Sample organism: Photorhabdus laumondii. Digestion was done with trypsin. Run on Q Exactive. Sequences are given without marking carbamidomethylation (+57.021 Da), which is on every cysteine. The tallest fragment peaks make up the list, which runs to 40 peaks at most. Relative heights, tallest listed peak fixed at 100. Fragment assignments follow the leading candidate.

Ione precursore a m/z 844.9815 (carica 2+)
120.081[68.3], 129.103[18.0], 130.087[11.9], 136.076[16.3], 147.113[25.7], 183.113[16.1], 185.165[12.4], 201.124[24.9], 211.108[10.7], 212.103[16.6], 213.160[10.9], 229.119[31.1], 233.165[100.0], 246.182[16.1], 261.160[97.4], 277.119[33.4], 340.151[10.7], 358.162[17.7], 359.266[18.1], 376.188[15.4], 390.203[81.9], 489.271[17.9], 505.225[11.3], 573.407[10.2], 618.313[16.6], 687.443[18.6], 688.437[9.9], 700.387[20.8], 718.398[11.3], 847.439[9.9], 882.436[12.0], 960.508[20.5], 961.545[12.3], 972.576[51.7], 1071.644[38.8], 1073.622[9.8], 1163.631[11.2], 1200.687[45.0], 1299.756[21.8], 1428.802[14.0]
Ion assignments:
  147.113 y_1
  246.182 y_2
  359.266 y_3
  687.443 y_6
  972.576 y_9
  1071.644 y_10
  1200.687 y_11
  1299.756 y_12
  1428.802 y_13
  261.160 b_2
  390.203 b_3
  489.271 b_4
  618.313 b_5
  129.103 y_1-H2O
  130.087 y_1-NH3
  233.165 a_2
  185.165 LV-CO internal
  201.124 EV-CO internal
  211.108 EV-H2O internal
  213.160 LV internal
  229.119 EV internal
  277.119 FE internal
  340.151 EVE-H2O internal
  358.162 EVE internal
  376.188 FEV internal
  505.225 FEVE internal
  120.081 imm. F
  688.437 y_6 iso1
Top hit: LFEVEVEGVNTLLVK
Confidence: 99%
Formula: C78H129N17O24
Calculated monoisotopic mass: 1687.9396 Da
Matched intensity: 84%
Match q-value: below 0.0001
Protein match: Large ribosomal subunit protein uL23 (rplW, Q7MYF3)
Location: 50-64
Organism: Photorhabdus laumondii
Neutral mass: 1687.948 Da
Residues whose order the peaks leave open: L1-F2, E7-V9, N10-L12